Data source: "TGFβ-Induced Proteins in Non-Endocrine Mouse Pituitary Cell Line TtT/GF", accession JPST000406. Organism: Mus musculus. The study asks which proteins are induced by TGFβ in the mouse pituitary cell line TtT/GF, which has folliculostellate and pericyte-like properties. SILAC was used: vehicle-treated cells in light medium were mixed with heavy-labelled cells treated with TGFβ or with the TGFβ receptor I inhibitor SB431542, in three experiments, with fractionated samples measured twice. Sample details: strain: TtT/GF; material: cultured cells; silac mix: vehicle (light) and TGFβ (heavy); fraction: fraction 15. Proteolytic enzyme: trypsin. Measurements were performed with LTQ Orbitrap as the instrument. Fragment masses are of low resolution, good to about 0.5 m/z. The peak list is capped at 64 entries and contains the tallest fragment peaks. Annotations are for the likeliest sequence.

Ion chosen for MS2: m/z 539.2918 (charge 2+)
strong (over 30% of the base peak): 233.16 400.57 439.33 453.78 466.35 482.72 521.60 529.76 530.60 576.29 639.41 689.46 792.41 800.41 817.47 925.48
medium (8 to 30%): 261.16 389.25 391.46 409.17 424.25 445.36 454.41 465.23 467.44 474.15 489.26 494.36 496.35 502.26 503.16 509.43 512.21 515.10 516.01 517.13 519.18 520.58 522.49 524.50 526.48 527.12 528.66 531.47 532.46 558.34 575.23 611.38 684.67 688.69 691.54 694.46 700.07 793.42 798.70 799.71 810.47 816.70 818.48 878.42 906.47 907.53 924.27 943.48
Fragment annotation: y(4) = 439.33; y(5) = 576.29; y(6) = 689.46; y(7) = 817.47; y(8)++ = 482.72; b(2) = 261.16; b(3) = 389.25; b(4) = 502.26; b(5) = 639.41; b(7) = 810.47; b(8) = 925.48; y(5)-H2O = 558.34; b(7)-H2O = 792.41; b(8)-H2O = 907.53; a(2) = 233.16; precursor-H2O++ = 530.60; y(7) isotope = 818.48
Match: LFQIHGNDK(+6), 99%
Modifications: a heavy SILAC label on K9
Formula: C42[13C]6H74N14O14
Share of listed intensity explained: 45%
Bond coverage: 7 of 8
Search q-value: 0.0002
Protein: Advillin (Avil, O88398)
Position in protein: 514-522
Measured neutral mass: 1076.569 Da
Order not fixed by the main ion series: G6-N7